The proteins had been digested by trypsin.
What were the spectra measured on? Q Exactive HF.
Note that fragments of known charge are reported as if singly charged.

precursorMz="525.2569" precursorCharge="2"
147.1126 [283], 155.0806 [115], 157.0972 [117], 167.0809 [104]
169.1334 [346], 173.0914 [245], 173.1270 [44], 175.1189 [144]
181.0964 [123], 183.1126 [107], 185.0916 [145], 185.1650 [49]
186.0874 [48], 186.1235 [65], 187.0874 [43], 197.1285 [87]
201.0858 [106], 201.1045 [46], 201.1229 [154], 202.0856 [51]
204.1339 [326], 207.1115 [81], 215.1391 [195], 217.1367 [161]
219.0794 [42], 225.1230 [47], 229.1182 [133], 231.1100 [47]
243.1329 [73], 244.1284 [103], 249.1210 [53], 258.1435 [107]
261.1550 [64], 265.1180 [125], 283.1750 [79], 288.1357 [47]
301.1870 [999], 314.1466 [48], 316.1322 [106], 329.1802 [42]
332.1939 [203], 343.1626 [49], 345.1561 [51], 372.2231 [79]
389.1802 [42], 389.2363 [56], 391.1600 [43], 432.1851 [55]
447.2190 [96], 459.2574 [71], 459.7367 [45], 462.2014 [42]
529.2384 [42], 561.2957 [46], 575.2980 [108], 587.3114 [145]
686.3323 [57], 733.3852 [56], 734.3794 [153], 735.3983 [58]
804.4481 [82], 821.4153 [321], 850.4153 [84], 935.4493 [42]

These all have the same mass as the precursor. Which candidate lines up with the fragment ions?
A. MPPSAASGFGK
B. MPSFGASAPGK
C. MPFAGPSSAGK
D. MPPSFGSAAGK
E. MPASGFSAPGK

Answer: B

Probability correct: 99%
Ions assigned: 147.1126 [y1 +K], 204.1339 [y2 +G], 301.1870 [y3 +P], 372.2231 [y4 +A], 459.2574 [y5 +S], 587.3114 [y7 +GA], 734.3794 [y8 +F], 821.4153 [y9 +S], 459.7367 [y10++ +P], 316.1322 [b3 +MPS], 186.1235 [y2-H2O], 283.1750 [y3-H2O], 201.1045 [a2], 288.1357 [a3], 389.1802 [internal PSFG]